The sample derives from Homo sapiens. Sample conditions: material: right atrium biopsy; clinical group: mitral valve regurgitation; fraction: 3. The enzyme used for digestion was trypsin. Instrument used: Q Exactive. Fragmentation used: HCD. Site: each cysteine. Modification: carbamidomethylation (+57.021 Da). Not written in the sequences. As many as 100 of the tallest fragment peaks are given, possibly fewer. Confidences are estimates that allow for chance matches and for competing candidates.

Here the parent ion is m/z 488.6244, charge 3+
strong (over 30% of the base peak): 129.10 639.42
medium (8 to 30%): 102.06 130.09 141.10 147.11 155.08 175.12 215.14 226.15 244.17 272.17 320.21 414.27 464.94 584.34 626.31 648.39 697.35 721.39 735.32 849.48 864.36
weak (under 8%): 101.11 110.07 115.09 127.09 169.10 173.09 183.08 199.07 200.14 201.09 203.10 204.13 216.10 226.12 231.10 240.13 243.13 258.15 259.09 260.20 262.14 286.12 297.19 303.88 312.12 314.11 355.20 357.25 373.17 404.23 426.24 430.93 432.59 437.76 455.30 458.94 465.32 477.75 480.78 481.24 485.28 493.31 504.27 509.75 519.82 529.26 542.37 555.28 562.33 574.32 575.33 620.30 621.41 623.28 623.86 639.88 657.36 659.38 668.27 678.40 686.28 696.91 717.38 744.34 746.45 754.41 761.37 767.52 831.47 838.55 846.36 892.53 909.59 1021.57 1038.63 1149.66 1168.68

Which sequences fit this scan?
APKEEAAKPKGPIK
Estimated probability: 0.99
Other candidates: none close

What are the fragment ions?
129.10 y1-H2O
639.42 y6
464.94 y13^3
147.11 y1
648.39 y12^2
130.09 y1-NH3
584.34 y11^2
141.10 a2
414.27 y4
102.06 imm E
626.31 b6
697.35 b7
320.21 y6^2
575.33 y11-H2O^2
169.10 b2
696.91 y13^2
519.82 y10^2
493.31 PKGPI internal
542.37 y5
555.28 b5
909.59 y9
260.20 y2
404.23 b8-H2O^2
432.59 y12^3
297.19 b3
455.30 y9^2
426.24 b4
659.38 b13^2
639.88 y12-NH3^2
838.55 y8
767.52 y7
355.20 PKE internal
1038.63 y10
1149.66 y11-H2O
101.11 imm K
357.25 y3